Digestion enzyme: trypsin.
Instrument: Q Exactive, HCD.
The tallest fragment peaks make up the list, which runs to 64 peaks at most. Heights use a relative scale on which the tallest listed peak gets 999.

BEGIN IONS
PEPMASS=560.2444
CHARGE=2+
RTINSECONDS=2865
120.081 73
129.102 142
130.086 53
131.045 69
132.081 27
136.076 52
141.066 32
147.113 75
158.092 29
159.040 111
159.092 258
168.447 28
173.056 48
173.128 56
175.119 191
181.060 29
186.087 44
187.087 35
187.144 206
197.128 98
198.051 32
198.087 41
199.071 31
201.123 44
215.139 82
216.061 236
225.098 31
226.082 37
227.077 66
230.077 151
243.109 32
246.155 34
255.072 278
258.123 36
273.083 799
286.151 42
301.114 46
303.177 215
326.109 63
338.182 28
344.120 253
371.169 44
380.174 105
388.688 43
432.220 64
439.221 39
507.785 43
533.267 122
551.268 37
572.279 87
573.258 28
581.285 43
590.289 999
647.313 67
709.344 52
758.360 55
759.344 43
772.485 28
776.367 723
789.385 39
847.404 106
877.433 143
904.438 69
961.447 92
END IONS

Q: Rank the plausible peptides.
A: [Carbamyl]-DGGAWGTEQR
Posterior probability: 0.90

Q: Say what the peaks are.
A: a1 (131.045) | y1-NH3 (158.092) | b1 (159.040) | imm. W (159.092) | y1 (175.119) | internal GGA (186.087) | b2-H2O (198.051) | b2 (216.061) | b3-H2O (255.072) | internal AW (258.123) | b3 (273.083) | y2-NH3 (286.151) | y2 (303.177) | b4-H2O (326.109) | b4 (344.120) | y6-NH3²⁺ (380.174) | y6²⁺ (388.688) | y3 (432.220) | y4 (533.267) | y5-H2O (572.279) | y5-NH3 (573.258) | y5 (590.289) | y6-H2O (758.360) | y6-NH3 (759.344) | y6 (776.367) | y7 (847.404) | y9 (961.447)

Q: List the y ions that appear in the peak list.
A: y1, y2, y3, y4, y5, y6, y7 and y9.